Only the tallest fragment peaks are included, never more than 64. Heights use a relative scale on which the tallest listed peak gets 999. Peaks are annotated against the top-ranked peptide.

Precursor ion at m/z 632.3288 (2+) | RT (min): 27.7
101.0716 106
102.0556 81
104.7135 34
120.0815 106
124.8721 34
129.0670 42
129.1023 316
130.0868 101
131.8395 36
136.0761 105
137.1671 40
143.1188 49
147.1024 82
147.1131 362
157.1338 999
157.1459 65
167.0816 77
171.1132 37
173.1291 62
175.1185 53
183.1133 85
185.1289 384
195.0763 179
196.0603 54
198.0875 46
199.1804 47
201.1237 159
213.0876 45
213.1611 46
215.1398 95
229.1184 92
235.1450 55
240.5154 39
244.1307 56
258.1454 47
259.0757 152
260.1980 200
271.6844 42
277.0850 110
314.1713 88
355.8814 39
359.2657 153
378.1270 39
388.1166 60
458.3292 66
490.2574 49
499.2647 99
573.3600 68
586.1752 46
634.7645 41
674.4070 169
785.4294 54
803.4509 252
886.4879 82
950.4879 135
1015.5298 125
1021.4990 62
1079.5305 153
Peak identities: 147.1131 (y1) | 260.1980 (y2) | 359.2657 (y3) | 458.3292 (y4) | 573.3600 (y5) | 674.4070 (y6) | 803.4509 (y7) | 950.4879 (y8) | 1079.5305 (y9) | 185.1289 (b2) | 314.1713 (b3) | 129.1023 (y1-18) | 130.0868 (y1-17) | 886.4879 (y8-64) | 1015.5298 (y9-64) | 157.1338 (a2) | 213.1611 (internal-VI) | 259.0757 (internal-EM[+15.9949]-18) | 277.0850 (internal-EM[+15.9949]) | 102.0556 (immonium E)
Peptide: AIEM[+15.9949]ETDVVIK (confident, 99%)
Chemical formula: C54H94N12O20S
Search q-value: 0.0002

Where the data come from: For digestion, trypsin was used. The spectra come from Q Exactive HF, and fragmentation was by HCD.